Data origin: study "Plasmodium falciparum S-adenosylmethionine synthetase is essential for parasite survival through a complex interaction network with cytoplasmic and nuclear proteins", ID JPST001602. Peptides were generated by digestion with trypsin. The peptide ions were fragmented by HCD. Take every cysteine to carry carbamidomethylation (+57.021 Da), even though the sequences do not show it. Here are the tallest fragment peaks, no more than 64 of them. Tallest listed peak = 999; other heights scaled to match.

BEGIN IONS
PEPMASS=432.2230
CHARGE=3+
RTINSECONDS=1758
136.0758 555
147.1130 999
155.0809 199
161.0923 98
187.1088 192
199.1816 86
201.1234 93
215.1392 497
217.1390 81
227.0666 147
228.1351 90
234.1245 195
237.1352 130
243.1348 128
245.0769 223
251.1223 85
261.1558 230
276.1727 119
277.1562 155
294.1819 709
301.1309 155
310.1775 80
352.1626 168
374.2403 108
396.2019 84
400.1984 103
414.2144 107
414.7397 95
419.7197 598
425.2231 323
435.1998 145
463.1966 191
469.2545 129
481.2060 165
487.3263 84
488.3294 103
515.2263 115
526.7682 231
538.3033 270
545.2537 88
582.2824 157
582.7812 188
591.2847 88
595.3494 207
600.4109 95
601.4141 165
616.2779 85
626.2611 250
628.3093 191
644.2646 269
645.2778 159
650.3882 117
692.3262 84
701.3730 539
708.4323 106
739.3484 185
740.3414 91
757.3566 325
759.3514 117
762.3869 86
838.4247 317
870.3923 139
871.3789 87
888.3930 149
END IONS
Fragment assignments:
  136.0758 imm Y
  147.1130 y1+
  215.1392 a2+
  227.0666 int ED-H2O
  237.1352 int VH
  243.1348 b2+
  245.0769 int ED
  276.1727 y2-H2O+
  277.1562 y2-NH3+
  294.1819 y2+
  301.1309 int HY
  352.1626 int DVH
  400.1984 int VHY
  414.2144 int HYI
  419.7197 y6++
  425.2231 y3+
  469.2545 y7++
  481.2060 int EDVH
  515.2263 int DVHY
  526.7682 y8++
  538.3033 y4+
  545.2537 int HYIM
  582.2824 y9-H2O++
  582.7812 y9-NH3++
  591.2847 y9++
  701.3730 y5+
  739.3484 b6-H2O+
  757.3566 b6+
  838.4247 y6+
Candidates:
#1 LEDVHYIMFK	99%
Precursor error: +3.4 ppm | Intensity explained: 63% | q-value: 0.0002 | Observed mass: 1293.647 Da | Stretches of unproven order: none